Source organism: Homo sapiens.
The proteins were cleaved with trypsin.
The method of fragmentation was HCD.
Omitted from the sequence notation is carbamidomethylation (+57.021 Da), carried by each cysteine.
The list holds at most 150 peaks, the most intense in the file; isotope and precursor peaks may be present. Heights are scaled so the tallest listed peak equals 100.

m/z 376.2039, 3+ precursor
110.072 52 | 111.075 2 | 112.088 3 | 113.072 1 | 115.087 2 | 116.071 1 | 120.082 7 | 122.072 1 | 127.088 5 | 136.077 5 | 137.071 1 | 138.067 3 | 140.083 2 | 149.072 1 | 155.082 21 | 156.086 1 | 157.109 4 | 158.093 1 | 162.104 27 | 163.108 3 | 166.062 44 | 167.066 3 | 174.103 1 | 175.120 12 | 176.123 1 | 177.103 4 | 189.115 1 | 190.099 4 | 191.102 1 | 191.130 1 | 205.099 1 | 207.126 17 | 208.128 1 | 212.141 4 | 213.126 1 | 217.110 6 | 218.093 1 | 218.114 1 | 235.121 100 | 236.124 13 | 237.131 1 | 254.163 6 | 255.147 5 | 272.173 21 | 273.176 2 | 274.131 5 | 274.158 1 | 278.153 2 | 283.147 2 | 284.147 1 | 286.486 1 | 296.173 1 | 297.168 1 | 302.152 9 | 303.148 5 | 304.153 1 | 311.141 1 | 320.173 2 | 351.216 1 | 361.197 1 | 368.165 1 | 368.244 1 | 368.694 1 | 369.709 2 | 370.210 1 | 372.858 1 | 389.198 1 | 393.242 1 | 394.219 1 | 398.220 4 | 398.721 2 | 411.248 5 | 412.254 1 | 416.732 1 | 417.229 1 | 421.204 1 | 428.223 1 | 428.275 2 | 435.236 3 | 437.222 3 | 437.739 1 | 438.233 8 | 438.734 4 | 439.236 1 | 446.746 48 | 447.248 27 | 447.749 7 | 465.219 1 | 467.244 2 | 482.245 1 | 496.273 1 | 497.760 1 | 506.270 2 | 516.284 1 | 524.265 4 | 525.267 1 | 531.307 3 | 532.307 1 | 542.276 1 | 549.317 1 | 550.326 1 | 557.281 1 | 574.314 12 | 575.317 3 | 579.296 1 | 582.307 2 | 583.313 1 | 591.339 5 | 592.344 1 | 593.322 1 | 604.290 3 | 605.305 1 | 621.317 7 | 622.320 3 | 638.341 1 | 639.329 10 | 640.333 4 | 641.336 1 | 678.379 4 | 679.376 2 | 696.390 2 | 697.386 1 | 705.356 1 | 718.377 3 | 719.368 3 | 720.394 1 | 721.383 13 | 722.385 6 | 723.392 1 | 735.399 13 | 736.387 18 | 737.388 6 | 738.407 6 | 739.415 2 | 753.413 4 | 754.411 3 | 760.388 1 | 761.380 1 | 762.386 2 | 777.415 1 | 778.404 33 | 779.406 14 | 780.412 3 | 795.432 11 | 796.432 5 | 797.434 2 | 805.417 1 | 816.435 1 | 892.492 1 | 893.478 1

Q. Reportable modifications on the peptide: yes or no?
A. No modification to report.

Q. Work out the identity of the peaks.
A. 175.120: y(1); 272.173: y(2); 428.275: y(3); 591.339: y(4); 296.173: y(4)++; 738.407: y(5); 369.709: y(5)++; 795.432: y(6); 398.220: y(6)++; 892.492: y(7); 446.746: y(7)++; 235.121: b(2); 389.198: b(4); 428.223: b(7)++; 157.109: y(1)-H2O; 158.093: y(1)-NH3; 254.163: y(2)-H2O; 255.147: y(2)-NH3; 411.248: y(3)-NH3; 574.314: y(4)-NH3; 721.383: y(5)-NH3; 361.197: y(5)-NH3++; 778.404: y(6)-NH3; 438.233: y(7)-NH3++; 217.110: b(2)-H2O; 207.126: a(2); 127.088: internal-PG-CO; 155.082: internal-PG; 177.103: internal-GF-CO; 205.099: internal-GF; 283.147: internal-FY-CO; 302.152: internal-PGF; 311.141: internal-FY; 320.173: internal-YR; 368.165: internal-GFY; 417.229: internal-YRP; 465.219: internal-PGFY; 467.244: internal-FYR; 524.265: internal-GFYR; 621.317: internal-PGFYR; 718.377: internal-PGFYRP; 110.072: imm. H; 112.088: imm. R-NH3; 120.082: imm. F; 136.077: imm. Y; 111.075: imm. H iso1; 156.086: internal-PG iso1; 176.123: y(1) iso1; 208.128: a(2) iso1; 218.114: b(2)-H2O iso1; 236.124: b(2) iso1; 273.176: y(2) iso1; 370.210: y(5)++ iso1; 398.721: y(6)++ iso1; 412.254: y(3)-NH3 iso1; 438.734: y(7)-NH3++ iso1; 439.236: y(7)-NH3++ iso2; 447.248: y(7)++ iso1; 447.749: y(7)++ iso2; 525.267: internal-GFYR iso1; 575.317: y(4)-NH3 iso1; 592.344: y(4) iso1; 622.320: internal-PGFYR iso1; 722.385: y(5)-NH3 iso1; 723.392: y(5)-NH3 iso2; 739.415: y(5) iso1; 779.406: y(6)-NH3 iso1; 780.412: y(6)-NH3 iso2; 796.432: y(6) iso1; 797.434: y(6) iso2

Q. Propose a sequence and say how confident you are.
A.
- PHPGFYRPR, firm, 99%

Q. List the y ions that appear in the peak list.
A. y1, y2, y3, y4, y5, y6 and y7.